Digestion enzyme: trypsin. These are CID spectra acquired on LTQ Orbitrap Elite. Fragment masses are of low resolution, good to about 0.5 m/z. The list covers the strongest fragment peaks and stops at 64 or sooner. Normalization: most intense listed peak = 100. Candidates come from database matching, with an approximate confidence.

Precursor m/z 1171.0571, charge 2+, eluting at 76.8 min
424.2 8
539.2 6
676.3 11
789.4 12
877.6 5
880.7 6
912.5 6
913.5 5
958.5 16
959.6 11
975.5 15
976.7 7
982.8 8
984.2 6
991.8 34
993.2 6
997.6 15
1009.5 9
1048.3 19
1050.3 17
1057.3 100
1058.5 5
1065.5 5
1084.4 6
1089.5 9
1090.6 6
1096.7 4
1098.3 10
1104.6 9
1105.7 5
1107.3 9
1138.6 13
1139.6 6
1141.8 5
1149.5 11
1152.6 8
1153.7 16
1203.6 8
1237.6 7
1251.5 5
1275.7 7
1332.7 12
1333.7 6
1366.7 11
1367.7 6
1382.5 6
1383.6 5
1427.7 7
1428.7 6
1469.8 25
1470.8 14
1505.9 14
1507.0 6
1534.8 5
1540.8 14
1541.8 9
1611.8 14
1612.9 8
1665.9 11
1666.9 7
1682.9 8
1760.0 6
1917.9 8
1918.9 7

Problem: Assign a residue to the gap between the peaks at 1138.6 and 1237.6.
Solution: The gap is 99.0, which matches valine (V), residue mass 99.1.

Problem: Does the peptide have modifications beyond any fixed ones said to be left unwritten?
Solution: No modification to report.

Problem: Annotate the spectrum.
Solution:
424.2 → y4
539.2 → y5
676.3 → y6
789.4 → y7
877.6 → y17++
958.5 → y9-NH3
959.6 → y9-NH3 M+1
975.5 → y9
976.7 → y9 M+1
991.8 → y19++
1009.5 → b10
1048.3 → y20-H2O++
1057.3 → y20++
1098.3 → b21++
1104.6 → y10
1105.7 → y10 M+1
1138.6 → b11
1139.6 → b11 M+1
1203.6 → y11
1237.6 → b12
1332.7 → y12
1333.7 → y12 M+1
1366.7 → b13
1367.7 → b13 M+1
1469.8 → y13
1470.8 → y13 M+1
1534.8 → b15-H2O
1540.8 → y14
1541.8 → y14 M+1
1611.8 → y15
1612.9 → y15 M+1
1665.9 → b16
1666.9 → b16 M+1
1682.9 → y16
1917.9 → b18
1918.9 → b18 M+1

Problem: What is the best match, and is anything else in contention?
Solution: IDMPMAAAAHEVESVLHDGGYK
Confidence in the match: high, 99%

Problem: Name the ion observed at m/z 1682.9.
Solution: For m/z 1682.9, the assignment is y16: the last 16 residues (AAAHEVESVLHDGGYK), charge 1+.

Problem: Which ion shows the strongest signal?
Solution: m/z 1057.3 is assigned as y20++, that is, the last 20 residues (MPMAAAAHEVESVLHDGGYK), charge 2+.

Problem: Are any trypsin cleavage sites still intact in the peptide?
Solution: Zero.